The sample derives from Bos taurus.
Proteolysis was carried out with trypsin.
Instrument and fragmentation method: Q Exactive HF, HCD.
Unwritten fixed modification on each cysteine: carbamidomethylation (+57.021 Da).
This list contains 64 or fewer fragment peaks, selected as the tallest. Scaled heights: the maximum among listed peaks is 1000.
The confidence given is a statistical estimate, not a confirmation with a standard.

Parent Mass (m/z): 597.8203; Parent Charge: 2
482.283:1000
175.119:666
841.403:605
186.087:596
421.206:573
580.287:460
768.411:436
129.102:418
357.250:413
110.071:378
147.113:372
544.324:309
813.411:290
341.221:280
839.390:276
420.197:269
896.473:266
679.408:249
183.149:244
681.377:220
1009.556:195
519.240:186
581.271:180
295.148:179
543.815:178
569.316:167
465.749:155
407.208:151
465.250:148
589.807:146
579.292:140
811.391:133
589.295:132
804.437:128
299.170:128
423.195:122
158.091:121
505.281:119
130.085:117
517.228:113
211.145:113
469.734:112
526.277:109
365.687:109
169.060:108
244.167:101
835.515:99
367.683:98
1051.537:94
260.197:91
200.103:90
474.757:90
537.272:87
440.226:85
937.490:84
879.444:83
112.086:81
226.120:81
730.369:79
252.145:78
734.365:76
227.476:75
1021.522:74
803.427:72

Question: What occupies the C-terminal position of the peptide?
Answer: R, that is, arginine.

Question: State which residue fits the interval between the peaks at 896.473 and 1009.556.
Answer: Subtraction gives 113.083, which matches the residue mass of leucine or isoleucine (L/I) (113.084).

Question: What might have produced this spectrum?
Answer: {"GQLQSHGIQAR": "very high"}

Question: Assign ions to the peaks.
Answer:
m/z 175.119: y1
m/z 186.087: b2
m/z 768.411: y7
m/z 110.071: immonium H
m/z 544.324: y5
m/z 896.473: y8
m/z 681.377: y6
m/z 1009.556: y9
m/z 569.316: y10(2+)
m/z 299.170: b3
m/z 158.091: a2
m/z 505.281: y9(2+)
m/z 169.060: b2-17
m/z 440.226: y8-17(2+)
m/z 879.444: y8-17
m/z 112.086: immonium R-17
m/z 803.427: b8-18

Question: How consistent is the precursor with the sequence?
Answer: From the calculated m/z, 597.8205, an error of -0.4 ppm follows.

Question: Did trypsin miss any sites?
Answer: Count: 0.

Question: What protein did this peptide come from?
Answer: RNA-binding protein 10 (RBM10, A0A3Q1NN09), residues 289 to 299.

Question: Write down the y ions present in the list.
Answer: y1, y5, y6, y7, y8, y9 and y10.